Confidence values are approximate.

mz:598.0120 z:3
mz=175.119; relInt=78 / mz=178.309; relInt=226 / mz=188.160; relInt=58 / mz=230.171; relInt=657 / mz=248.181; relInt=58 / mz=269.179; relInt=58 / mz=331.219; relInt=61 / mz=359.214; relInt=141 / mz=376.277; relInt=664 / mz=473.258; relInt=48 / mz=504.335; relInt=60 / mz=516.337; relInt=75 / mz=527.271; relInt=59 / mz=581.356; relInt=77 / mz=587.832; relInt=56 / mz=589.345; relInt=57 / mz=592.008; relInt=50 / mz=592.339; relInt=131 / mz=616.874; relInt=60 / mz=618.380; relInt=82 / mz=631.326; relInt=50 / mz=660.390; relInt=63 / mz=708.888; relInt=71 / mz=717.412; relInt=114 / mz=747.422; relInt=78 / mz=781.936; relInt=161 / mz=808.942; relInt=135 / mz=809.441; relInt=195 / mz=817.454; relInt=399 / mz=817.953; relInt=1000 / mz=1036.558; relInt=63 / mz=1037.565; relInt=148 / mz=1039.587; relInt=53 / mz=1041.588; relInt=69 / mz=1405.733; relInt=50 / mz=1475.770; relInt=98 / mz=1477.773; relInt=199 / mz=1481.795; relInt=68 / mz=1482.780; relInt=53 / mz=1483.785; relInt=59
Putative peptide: (tmt)-ENSAGK(tmt)ENQK(tmt)
Posterior probability: 0.99
Alternatives: nothing close
Modified residues: a TMT 6/10/11-plex tag on the N-terminus, a TMT 6/10/11-plex tag on K6 and a TMT 6/10/11-plex tag on K10; Calculated mass: 1791.0095 Da; Precursor error: +2.6 ppm; Explained intensity: 41%; Cleavages seen: 8 of 9; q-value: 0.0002; Order not shown by the fragments: G5-K6
Assignments: 230.171 -> cleaved tag, 331.219 -> a1, 359.214 -> b1, 376.277 -> y1, 473.258 -> b2, 504.335 -> y2, 581.356 -> y6^2, 587.832 -> b7^2, 592.008 -> p-18^3, 592.339 -> p-17^3, 616.874 -> y7^2, 618.380 -> y3, 631.326 -> b4, 660.390 -> y8^2, 717.412 -> y9^2, 747.422 -> y4

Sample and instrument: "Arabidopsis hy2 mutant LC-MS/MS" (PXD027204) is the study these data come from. Biological source: Arabidopsis thaliana. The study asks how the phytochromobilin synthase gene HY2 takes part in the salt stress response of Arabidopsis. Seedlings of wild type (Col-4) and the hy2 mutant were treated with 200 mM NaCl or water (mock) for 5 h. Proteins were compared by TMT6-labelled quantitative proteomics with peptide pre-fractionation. Conditions of this sample: strain: Col-4; material: seedlings; genotype: wild type; medium: half-strength Murashige and Skoog, 1% sucrose, agar; fraction: 5. Digestion protease: trypsin. Instrument: Orbitrap Fusion Lumos (fragmentation by HCD).